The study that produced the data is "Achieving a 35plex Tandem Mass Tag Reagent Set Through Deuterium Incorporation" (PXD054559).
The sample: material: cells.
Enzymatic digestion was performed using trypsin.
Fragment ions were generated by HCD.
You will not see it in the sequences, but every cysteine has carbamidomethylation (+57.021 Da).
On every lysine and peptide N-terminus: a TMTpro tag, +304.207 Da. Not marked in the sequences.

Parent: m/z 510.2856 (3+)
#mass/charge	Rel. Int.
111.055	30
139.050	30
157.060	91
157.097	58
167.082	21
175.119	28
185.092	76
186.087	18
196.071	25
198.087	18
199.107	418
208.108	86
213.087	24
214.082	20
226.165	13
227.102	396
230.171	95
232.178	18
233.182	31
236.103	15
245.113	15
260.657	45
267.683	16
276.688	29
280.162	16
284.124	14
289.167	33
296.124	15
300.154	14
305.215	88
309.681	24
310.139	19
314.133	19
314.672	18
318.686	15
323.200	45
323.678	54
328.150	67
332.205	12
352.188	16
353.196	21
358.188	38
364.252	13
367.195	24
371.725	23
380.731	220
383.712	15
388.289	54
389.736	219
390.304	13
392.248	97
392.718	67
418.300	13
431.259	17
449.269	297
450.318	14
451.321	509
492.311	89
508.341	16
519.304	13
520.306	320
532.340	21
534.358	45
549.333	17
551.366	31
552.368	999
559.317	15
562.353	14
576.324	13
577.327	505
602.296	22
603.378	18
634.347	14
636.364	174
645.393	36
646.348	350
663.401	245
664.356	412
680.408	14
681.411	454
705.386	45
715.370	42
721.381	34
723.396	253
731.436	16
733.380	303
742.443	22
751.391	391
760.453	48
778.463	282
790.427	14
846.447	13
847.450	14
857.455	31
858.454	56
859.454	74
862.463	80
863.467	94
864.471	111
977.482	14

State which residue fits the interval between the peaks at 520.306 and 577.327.
The residue mass of glycine (G) is 57.021, which matches the gap of 57.021.

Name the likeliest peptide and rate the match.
{"SGAGSSPETK": "very strong, 99%"}

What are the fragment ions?
- int SP-CO, 157.097
- int SP-H2O, 167.082
- int SP, 185.092
- int GAG, 186.087
- int PE-CO, 199.107
- y1²⁺, 226.165
- int PE, 227.102
- y2-H2O²⁺, 267.683
- y2²⁺, 276.688
- int SPE-H2O, 296.124
- cleaved tag, 305.215
- int PET-H2O, 310.139
- int SPE, 314.133
- int PET, 328.150
- y3-H2O²⁺, 332.205
- a1, 364.252
- y4-H2O²⁺, 380.731
- y4²⁺, 389.736
- b1, 392.248
- b2-H2O, 431.259
- b2, 449.269
- y1, 451.321
- a3, 492.311
- b3, 520.306
- y2-H2O, 534.358
- a4, 549.333
- y2, 552.368
- b4-H2O, 559.317
- b4, 577.327
- a5, 636.364
- b5-H2O, 646.348
- y3-H2O, 663.401
- b5, 664.356
- y3, 681.411
- a6, 723.396
- b6-H2O, 733.380
- b6, 751.391
- y4-H2O, 760.453
- y4, 778.463
- b8, 977.482

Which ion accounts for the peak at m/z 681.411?
The ion observed at m/z 681.411 is y3. It represents the last 3 residues (ETK), charge 1+.

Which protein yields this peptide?
Serine/arginine repetitive matrix protein 2 (SRRM2, Q9UQ35), residues 1214 to 1223.

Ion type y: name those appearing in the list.
y1, y2, y3 and y4.